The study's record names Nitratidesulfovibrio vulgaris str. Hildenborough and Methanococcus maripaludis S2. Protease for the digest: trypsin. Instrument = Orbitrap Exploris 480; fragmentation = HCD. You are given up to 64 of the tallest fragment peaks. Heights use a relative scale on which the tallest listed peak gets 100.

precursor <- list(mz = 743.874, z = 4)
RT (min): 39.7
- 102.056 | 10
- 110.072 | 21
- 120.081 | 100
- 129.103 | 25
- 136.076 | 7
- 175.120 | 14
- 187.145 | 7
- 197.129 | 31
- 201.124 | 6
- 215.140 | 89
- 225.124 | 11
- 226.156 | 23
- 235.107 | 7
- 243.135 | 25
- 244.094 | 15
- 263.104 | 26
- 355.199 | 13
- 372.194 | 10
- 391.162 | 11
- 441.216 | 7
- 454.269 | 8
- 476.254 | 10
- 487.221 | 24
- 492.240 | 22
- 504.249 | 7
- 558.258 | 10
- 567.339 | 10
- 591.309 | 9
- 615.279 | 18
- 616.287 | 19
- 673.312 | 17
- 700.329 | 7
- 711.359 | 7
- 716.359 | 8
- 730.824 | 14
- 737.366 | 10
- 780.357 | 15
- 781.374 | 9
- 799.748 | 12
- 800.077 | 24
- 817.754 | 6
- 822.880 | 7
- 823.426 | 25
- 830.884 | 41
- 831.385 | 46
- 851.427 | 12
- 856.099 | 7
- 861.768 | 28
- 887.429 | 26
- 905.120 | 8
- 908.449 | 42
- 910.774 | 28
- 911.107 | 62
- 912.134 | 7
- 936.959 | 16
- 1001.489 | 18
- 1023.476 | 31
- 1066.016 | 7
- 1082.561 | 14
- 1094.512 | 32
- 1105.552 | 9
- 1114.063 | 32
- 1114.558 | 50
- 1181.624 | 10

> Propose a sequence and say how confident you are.
ELFDAGLPKEVLTVDNHADGPYVWMR
Reliability: 0.99

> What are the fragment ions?
175.120: y1; 492.240: y3; 591.309: y4; 851.427: y6; 908.449: y7; 1023.476: y8; 1094.512: y9; 616.287: y10++; 673.312: y11++; 730.824: y12++; 780.357: y13++; 830.884: y14++; 887.429: y15++; 936.959: y16++; 1001.489: y17++; 1114.063: y19++; 799.748: y21+++; 823.426: y22+++; 861.768: y23+++; 243.135: b2; 1105.552: y19-NH3++; 225.124: b2-H2O; 372.194: b3-H2O; 487.221: b4-H2O; 558.258: b5-H2O; 615.279: b6-H2O; 1082.561: b10-H2O; 1181.624: b11-H2O; 102.056: a1; 215.140: a2; 201.124: internal TV; 226.156: internal PK; 235.107: internal FD-CO; 244.094: internal DAG; 263.104: internal FD; 355.199: internal PKE; 391.162: internal FDAG; 454.269: internal PKEV; 110.072: imm. H; 120.081: imm. F; 136.076: imm. Y; 800.077: y21+++ isotope; 831.385: y14++ isotope; 1114.558: y19++ isotope

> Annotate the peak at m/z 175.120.
It is y1 at m/z 175.120: the last residue (R), charge 1+.

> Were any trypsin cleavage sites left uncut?
Yes, 1: after K9.